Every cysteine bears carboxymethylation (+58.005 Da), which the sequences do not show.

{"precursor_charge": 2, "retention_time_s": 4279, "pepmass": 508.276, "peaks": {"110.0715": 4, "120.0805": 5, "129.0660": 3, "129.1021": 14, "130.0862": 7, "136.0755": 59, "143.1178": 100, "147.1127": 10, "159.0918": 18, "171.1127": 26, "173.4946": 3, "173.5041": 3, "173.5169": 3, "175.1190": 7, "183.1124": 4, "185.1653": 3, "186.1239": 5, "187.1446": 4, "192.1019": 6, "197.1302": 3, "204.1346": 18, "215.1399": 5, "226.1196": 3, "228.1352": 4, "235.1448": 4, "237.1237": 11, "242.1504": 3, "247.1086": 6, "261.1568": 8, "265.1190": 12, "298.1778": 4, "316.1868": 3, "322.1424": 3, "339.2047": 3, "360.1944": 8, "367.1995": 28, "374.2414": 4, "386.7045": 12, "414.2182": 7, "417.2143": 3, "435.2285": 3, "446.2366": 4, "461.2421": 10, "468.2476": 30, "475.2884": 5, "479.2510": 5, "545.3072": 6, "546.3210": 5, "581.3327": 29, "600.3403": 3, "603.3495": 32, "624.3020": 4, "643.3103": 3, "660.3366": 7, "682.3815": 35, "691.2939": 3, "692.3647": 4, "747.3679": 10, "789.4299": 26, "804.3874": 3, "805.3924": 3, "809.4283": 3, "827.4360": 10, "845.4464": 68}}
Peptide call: AVYTLTYGK
Assignment confidence: high, 99%
Molecular formula: C48H74N10O14 | Explained intensity: 68% | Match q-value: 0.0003 | Protein: Disco-interacting protein 2 homolog A (DIP2A, Q14689) | Location: 361-369 | Organism: Homo sapiens | Observed mass: 1014.537 Da | Residues the ladder does not order: A1-V2
Peak labels: 147.1127 y1; 204.1346 y2; 367.1995 y3; 468.2476 y4; 581.3327 y5; 682.3815 y6; 845.4464 y7; 171.1127 b2; 435.2285 b4; 129.1021 y1-H2O; 130.0862 y1-NH3; 186.1239 y2-H2O; 827.4360 y7-H2O; 414.2182 y7-H2O²⁺; 417.2143 b4-H2O; 143.1178 a2; 187.1446 int. TL-CO; 197.1302 int. TL-H2O; 215.1399 int. TL; 237.1237 int. YT-CO; 247.1086 int. YT-H2O; 265.1190 int. YT; 298.1778 int. TLT-H2O; 316.1868 int. TLT; 322.1424 int. TYG; 479.2510 int. YTLT; 136.0755 Imm-Y

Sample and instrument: Taxon: Homo sapiens. Recorded for this sample: material: immortalized podocytes, streptavidin pulldown; treatment: BioID bait Rac1; genotype: wild type. The protease used was trypsin. The experiment used Orbitrap Fusion as its mass spectrometer.